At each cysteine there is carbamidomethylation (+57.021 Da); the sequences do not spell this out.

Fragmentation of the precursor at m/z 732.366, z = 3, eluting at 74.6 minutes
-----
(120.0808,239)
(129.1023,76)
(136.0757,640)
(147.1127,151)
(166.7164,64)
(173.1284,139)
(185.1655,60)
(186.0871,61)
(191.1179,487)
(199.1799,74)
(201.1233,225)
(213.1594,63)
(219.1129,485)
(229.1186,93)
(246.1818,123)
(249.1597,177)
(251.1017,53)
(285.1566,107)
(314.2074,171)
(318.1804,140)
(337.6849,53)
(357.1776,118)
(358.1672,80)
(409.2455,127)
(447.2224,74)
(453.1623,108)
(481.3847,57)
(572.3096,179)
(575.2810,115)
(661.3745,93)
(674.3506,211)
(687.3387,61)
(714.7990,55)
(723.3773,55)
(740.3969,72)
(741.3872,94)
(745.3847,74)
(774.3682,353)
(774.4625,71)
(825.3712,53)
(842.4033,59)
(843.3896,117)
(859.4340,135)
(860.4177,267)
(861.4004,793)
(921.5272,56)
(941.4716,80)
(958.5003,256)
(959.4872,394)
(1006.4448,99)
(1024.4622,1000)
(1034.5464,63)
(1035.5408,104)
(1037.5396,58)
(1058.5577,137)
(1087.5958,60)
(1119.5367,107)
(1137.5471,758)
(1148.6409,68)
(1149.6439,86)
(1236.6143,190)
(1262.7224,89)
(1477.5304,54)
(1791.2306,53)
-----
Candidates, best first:
* AFVEQVAN(deam)VVLYSSDYYVK [0.98]
Modifications: deamidation on N8; Elemental formula: C103H151N21O32; Theoretical neutral mass: 2194.0834 Da; Explained intensity: 76%; Backbone bonds with an ion: 17 of 18; Species: Homo sapiens; Order taken from the database: A1-F2
Fragment ions: 147.1127 (y1+); 246.1818 (y2+); 409.2455 (y3+); 572.3096 (y4+); 687.3387 (y5+); 774.3682 (y6+); 861.4004 (y7+); 1024.4622 (y8+); 1137.5471 (y9+); 1236.6143 (y10+); 219.1129 (b2+); 318.1804 (b3+); 447.2224 (b4+); 575.2810 (b5+); 674.3506 (b6+); 745.3847 (b7+); 860.4177 (b8+); 959.4872 (b9+); 1058.5577 (b10+); 129.1023 (y1-H2O+); 1006.4448 (y8-H2O+); 1119.5367 (y9-H2O+); 842.4033 (b8-H2O+); 843.3896 (b8-NH3+); 941.4716 (b9-H2O+); 191.1179 (a2+); 185.1655 (int. VL-CO); 201.1233 (int. VE-CO); 213.1594 (int. VL); 229.1186 (int. VE); 251.1017 (int. YS); 357.1776 (int. VEQ); 453.1623 (int. YSSD); 120.0808 (imm(F)); 136.0757 (imm(Y))

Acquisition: Biological source: Homo sapiens. Experimental condition: clinical group: histologically normal; time: adult; material: retina; extract: SDS-PAGE gel protein fractionation; method: gel fractionation, LTQ Orbitrap Velos; fraction: 15. The digestion used trypsin. Fragmented by HCD.